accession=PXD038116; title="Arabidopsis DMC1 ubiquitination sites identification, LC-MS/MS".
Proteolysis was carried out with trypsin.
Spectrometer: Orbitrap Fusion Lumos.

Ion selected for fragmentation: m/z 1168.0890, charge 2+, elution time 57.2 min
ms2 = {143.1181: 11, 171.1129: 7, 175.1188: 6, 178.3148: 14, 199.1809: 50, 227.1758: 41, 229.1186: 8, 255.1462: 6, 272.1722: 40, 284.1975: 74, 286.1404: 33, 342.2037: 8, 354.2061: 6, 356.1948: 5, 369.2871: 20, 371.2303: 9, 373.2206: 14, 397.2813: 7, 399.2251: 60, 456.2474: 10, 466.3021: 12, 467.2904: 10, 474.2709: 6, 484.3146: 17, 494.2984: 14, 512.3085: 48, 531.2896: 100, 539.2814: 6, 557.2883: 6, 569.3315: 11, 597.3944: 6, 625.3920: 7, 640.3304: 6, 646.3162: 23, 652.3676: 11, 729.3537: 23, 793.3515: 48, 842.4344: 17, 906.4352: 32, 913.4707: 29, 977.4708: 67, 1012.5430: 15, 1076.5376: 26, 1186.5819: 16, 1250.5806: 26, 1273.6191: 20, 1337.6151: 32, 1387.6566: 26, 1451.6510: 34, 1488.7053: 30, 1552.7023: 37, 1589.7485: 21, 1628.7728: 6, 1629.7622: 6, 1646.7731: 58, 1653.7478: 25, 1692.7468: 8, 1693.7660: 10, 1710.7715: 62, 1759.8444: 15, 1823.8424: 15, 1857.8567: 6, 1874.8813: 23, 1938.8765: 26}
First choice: IIGIDLGTTNSC(pam)VAIM(ox)DGTTPR (prob. 0.99)
PTMs: propionamide on C12 and oxidation on M16; Molecular formula: C97H167N27O35S2; Calculated monoisotopic mass: 2334.1559 Da; Matched intensity: 91%; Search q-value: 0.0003; Observed mass: 2334.163 Da; Stretches of unproven order: none
Fragment annotation:
ion	m/z
y5	531.2896
b3	284.1975
y9	977.4708
y16	1710.7715
internal IGID	399.2251
y16-CH4SO	1646.7731
a2	199.1809
b5	512.3085
y7	793.3515
b2	227.1758
y2	272.1722
y14	1552.7023
y13	1451.6510
internal GID	286.1404
y8	906.4352
y12	1337.6151
y14-CH4SO	1488.7053
y9-CH4SO	913.4707
y11	1250.5806
y18	1938.8765
y10	1076.5376
y13-CH4SO	1387.6566
y15	1653.7478
y7-CH4SO	729.3537
y18-CH4SO	1874.8813
y6	646.3162
y15-CH4SO	1589.7485
y12-CH4SO	1273.6191
a4	369.2871
y8-CH4SO	842.4344
a5	484.3146
y11-CH4SO	1186.5819
y10-CH4SO	1012.5430
y17	1823.8424
b5-H2O	494.2984
y3	373.2206
internal IG-CO	143.1181
y16-NH3	1693.7660
internal ID	229.1186
internal IDL	342.2037
y16-H2O	1692.7468
b4	397.2813
b6	625.3920
internal IG	171.1129
y1	175.1188
y2-NH3	255.1462
a6	597.3944
y4	474.2709
y3-NH3	356.1948